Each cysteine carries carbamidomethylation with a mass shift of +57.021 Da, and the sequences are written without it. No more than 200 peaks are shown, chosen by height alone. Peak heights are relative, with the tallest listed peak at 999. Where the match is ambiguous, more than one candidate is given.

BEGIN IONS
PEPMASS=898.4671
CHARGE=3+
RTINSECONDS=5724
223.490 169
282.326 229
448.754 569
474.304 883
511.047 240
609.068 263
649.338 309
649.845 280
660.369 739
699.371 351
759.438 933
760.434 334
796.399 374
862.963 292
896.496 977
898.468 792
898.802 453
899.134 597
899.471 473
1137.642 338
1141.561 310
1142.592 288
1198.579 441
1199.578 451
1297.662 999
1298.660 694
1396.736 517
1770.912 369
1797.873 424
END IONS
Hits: {"VQAERPDTMLGVVCGALHVADVSLR": 0.90}
Chemical formula: C114H193N35O36S2
Error: +0.2 ppm
Intensity explained: 82%
Cleavages seen: 10 of 24
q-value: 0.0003
Organism: Homo sapiens
Stretches of unproven order: V1-D7, T8-L10, G15-L17, A20-D21, V22-R25
Peak labels: b12 = 1297.662 | y8 = 896.496 | y7 = 759.438 | y4 = 474.304 | precursor³⁺ = 898.468 | y6 = 660.369 | b12 13C = 1298.660 | precursor³⁺ 13C2 = 899.134 | y8²⁺ = 448.754 | b13 = 1396.736 | precursor³⁺ 13C3 = 899.471 | precursor³⁺ 13C = 898.802 | b11 13C = 1199.578 | b11 = 1198.579 | b17 = 1797.873 | b7 = 796.399 | y11 = 1137.642 | b10 = 1141.561 | b12²⁺ = 649.338 | b12²⁺ 13C = 649.845

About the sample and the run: The sample was obtained from Homo sapiens. The sample: strain: HEK293; material: cells; extract: streptavidin pulldown; silac mix: light naive cells vs heavy SBP-tagged eIF4A1-expressing cells. Enzyme: trypsin. Acquired on Q Exactive.